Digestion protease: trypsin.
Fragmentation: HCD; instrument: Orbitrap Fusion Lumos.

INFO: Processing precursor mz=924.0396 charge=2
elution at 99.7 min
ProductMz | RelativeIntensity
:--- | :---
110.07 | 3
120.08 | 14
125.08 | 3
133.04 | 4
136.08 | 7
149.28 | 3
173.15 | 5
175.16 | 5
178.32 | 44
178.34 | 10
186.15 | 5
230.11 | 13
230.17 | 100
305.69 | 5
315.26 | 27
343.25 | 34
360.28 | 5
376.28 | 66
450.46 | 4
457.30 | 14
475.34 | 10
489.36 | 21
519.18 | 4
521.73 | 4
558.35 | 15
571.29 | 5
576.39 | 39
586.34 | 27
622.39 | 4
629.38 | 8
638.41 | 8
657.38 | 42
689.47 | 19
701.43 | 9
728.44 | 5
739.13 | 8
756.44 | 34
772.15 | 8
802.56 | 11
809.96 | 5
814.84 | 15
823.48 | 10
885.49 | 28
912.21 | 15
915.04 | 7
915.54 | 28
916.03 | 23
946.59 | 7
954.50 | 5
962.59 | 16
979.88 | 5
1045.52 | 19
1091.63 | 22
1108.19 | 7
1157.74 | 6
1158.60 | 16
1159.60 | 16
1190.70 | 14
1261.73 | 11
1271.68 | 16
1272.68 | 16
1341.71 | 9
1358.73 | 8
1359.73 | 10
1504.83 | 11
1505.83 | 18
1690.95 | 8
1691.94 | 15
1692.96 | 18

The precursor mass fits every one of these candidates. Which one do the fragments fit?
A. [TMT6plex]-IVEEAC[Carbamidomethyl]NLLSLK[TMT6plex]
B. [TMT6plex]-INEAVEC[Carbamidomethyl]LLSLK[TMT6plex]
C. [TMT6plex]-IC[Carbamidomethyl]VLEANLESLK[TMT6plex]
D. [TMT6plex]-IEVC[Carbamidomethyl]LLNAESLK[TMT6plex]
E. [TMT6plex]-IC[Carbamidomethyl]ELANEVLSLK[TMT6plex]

Answer: B, [TMT6plex]-INEAVEC[Carbamidomethyl]LLSLK[TMT6plex].

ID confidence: 99%
Peak identities: 230.17 is cleaved tag | 376.28 is y1 | 657.38 is b4 | 576.39 is y3 | 343.25 is b1 | 756.44 is b5 | 885.49 is b6 | 586.34 is b3 | 315.26 is a1 | 1091.63 is y7 | 489.36 is y2 | 1045.52 is b7 | 689.47 is y4 | 1505.83 is y11 isotope | 962.59 is y6 | 1159.60 is b8 isotope | 1272.68 is b9 isotope | 1271.68 is b9 | 1158.60 is b8 | 558.35 is a3 | 1190.70 is y8 | 457.30 is b2 | 802.56 is y5 | 1261.73 is y9 | 1504.83 is y11 | 1359.73 is b10 isotope | 1341.71 is b10-NH3 | 629.38 is a4 | 1358.73 is b10 | 915.04 is prec-H2O^2 | 133.04 is Imm-C(cam)